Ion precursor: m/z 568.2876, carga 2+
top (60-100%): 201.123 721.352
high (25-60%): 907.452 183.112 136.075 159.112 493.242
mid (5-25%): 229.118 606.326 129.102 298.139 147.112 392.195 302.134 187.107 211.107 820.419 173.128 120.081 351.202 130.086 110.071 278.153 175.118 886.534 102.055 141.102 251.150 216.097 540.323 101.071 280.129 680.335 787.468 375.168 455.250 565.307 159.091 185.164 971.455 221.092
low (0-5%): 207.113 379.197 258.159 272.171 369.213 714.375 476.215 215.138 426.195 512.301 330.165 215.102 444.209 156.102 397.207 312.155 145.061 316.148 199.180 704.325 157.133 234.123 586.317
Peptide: EVSVDLTNMK
Match probability: 0.99
Chemical formula: C47H82N12O18S; Theoretical neutral mass: 1134.5591 Da; Error: +1.4 ppm; Explained intensity: 66%; Bonds covered: 8 of 9
Identified fragments:
mz,ion
147.112,y1
278.153,y2
392.195,y3
493.242,y4
606.326,y5
721.352,y6
820.419,y7
907.452,y8
229.118,b2
316.148,b3
129.102,y1-18
130.086,y1-17
375.168,y3-17
476.215,y4-17
704.325,y6-17
211.107,b2-18
298.139,b3-18
397.207,b4-18
971.455,b9-18
102.055,a1
201.123,a2
159.112,int. VS-28
187.107,int. VS
215.102,int. VD
215.138,int. LT
216.097,int. TN
302.134,int. SVD
312.155,int. DLT-18
330.165,int. DLT
444.209,int. DLTN

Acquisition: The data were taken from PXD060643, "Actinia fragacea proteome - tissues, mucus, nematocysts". Material from Actinia fragacea was analysed. Recorded for this sample: material: nematocysts; extract: SDT buffer protein extract, trypsin digest. The enzyme used for digestion was trypsin. Data were collected on Q Exactive HF.